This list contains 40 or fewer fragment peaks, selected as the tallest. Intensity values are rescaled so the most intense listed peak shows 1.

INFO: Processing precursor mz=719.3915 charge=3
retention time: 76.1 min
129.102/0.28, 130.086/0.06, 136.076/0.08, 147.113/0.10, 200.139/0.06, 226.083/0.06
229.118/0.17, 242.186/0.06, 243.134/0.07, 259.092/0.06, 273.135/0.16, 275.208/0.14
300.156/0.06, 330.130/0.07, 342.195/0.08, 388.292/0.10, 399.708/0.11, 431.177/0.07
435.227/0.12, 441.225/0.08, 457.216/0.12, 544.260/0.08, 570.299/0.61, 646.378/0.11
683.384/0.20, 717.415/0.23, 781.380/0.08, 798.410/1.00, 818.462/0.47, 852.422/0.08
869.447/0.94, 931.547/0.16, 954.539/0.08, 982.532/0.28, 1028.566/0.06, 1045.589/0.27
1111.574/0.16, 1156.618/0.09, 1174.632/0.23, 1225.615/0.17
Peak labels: 129.102 y1-H2O; 130.086 y1-NH3; 147.113 y1; 229.118 int LD; 242.186 int LK; 243.134 int LE; 259.092 int EE; 275.208 y2; 300.156 int DAI; 330.130 int AEE; 342.195 b6^2; 388.292 y3; 399.708 b7^2; 431.177 int TAEE; 435.227 b8^2; 457.216 b4; 570.299 b5; 646.378 y5; 683.384 b6; 717.415 y6; 781.380 b7-NH3; 798.410 b7; 818.462 y7; 852.422 b8-NH3; 869.447 b8; 931.547 y8; 954.539 a9; 982.532 b9; 1028.566 y9-NH3; 1045.589 y9; 1111.574 b10; 1156.618 y10-H2O; 1174.632 y10; 1225.615 b11
Putative peptide: [+43.0058]-ARDAILDALENLTAEELKK
ID confidence: 99%
Modified residues: carbamylation on the N-terminus
Formula: C92H158N26O33
Theoretical neutral mass: 2155.1485 Da
Intensity explained: 93%
Backbone bonds with an ion: 14 of 18
Source protein: Apoptosis-associated speck-like protein containing a CARD (PYCARD, Q9ULZ3)
Measured neutral mass: 2155.153 Da
Stretches of unproven order: A1-A4

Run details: Biological source: Homo sapiens. The protease here was trypsin. Spectra were acquired by HCD fragmentation.